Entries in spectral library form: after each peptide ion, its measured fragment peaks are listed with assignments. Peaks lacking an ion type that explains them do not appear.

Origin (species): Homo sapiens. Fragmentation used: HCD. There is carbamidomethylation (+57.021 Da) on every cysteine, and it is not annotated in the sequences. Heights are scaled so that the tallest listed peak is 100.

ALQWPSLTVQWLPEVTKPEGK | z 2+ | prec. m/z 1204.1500
129.102[12] "y1-H2O"
130.086[6] "y1-NH3"
147.113[10] "y1"
157.133[8] "a2"
159.091[8] "immonium W"
185.128[26] "b2"
204.133[7] "y2"
285.190[5] "a3"
313.186[84] "b3"
326.172[6] "internal-PEV"
327.202[26] "internal-TKP"
427.219[9] "internal-PEVT"
430.229[57] "y4"
471.271[8] "a4"
499.265[36] "b4"
558.323[7] "y5"
626.346[20] "internal-PSLTVQ"
659.366[12] "y6"
758.442[6] "y7"
897.499[7] "b8"
955.026[37] "y17++"
984.531[100] "y9"
1048.076[19] "y18++"
1097.614[36] "y10"
1283.691[29] "y11"
1394.736[8] "y12-NH3"
1411.760[23] "y12"
1510.830[12] "y13"
1611.885[22] "y14"
1909.043[72] "y17"
P(correct): 99%